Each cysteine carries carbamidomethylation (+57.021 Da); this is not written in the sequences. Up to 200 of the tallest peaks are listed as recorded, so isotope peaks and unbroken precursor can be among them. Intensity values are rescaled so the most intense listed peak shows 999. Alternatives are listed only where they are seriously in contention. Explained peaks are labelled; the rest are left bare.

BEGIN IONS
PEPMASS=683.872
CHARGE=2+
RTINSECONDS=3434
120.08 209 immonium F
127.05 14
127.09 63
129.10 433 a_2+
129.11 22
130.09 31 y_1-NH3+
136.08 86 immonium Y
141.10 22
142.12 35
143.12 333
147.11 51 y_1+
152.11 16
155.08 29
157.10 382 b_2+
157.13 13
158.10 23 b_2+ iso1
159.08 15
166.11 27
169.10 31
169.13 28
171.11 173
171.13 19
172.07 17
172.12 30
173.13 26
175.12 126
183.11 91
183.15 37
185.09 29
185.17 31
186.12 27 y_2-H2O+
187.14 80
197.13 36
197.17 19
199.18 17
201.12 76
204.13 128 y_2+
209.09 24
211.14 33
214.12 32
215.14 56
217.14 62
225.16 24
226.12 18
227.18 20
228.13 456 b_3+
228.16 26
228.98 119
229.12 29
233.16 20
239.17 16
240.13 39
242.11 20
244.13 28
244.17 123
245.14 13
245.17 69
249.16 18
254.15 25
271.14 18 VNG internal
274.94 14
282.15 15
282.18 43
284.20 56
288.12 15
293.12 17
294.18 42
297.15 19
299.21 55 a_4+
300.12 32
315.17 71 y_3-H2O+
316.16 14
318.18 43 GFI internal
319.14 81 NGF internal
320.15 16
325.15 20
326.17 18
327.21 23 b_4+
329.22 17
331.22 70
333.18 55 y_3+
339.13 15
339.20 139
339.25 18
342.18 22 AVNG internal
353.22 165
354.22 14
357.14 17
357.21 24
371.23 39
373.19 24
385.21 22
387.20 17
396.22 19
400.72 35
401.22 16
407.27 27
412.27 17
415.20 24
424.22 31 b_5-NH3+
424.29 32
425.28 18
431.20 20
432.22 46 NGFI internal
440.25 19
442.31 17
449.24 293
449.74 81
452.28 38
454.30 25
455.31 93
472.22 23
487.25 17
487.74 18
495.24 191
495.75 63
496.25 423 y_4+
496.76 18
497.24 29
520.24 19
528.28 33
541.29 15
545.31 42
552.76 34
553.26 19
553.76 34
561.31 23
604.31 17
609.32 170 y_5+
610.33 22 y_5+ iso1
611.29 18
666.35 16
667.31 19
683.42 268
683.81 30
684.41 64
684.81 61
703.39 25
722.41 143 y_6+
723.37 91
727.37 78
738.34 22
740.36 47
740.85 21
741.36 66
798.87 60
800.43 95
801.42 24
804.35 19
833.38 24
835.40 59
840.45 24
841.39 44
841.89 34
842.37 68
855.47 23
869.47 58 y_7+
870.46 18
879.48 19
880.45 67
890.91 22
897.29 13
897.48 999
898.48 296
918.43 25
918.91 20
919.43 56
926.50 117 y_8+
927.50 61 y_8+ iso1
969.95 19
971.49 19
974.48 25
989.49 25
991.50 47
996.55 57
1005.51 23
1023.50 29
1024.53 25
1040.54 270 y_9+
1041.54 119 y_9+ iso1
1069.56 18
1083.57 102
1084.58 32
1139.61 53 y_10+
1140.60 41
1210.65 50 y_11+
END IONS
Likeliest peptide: GVAVNGFILYEGK
Match probability: 99%
Modified residues: none
Molecular formula: C64H99N15O18
Monoisotopic mass: 1365.7293 Da
Share of listed intensity explained: 32%
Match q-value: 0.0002
Observed mass: 1365.729 Da
Probable second peptide in the scan: GILSVPPVINSDR (2+, m/z 683.89): 171.11 [b_2+] | 175.12 [y_1+] | 284.20 [b_3+] | 371.23 [b_4+] | 604.31 [y_5+] | 800.43 [y_7+] | 897.48 [y_8+] | 996.55 [y_9+]

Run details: The sample: organism: Metallosphaera javensis and Candidatus Micrarchaeota ARM-1; material: whole cells; treatment: co-culture with symbiont ARM-1. The protein sample was treated with trypsin for digestion. Tandem mass spectra were obtained on Orbitrap Exploris 480 by means of HCD fragmentation.